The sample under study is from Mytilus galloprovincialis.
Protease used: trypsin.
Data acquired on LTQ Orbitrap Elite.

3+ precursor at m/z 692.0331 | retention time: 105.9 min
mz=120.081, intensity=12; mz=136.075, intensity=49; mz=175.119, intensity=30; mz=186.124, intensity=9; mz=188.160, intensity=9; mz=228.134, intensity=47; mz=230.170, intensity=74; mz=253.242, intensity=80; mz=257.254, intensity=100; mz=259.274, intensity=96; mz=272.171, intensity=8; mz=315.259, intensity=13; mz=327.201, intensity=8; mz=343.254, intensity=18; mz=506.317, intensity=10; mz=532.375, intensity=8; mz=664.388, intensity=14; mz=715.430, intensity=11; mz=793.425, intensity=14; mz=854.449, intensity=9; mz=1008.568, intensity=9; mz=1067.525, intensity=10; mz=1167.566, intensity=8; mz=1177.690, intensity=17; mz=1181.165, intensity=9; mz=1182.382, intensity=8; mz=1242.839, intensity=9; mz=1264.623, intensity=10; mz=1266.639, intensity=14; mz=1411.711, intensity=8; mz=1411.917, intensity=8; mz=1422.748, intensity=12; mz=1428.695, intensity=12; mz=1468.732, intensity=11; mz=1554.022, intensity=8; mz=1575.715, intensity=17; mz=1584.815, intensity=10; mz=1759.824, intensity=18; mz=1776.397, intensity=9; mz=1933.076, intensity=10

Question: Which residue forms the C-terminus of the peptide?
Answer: Arginine, written R.

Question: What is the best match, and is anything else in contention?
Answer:
1. (tmt)-LYTGETGDEFAEK(tmt)R, 99%

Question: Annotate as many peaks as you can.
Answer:
- 230.170: whole tag
- 136.075: imm. Y
- 175.119: y1
- 343.254: b1
- 793.425: b5
- 664.388: b4
- 315.259: a1
- 120.081: imm. F
- 715.430: y4-NH3
- 1264.623: y9-NH3
- 506.317: b2
- 1008.568: y6
- 532.375: y2

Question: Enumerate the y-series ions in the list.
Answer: y1, y2 and y6.

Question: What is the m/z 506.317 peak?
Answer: Ion: b2. m/z: 506.317. Corresponds to the first 2 residues (LY), charge 1+.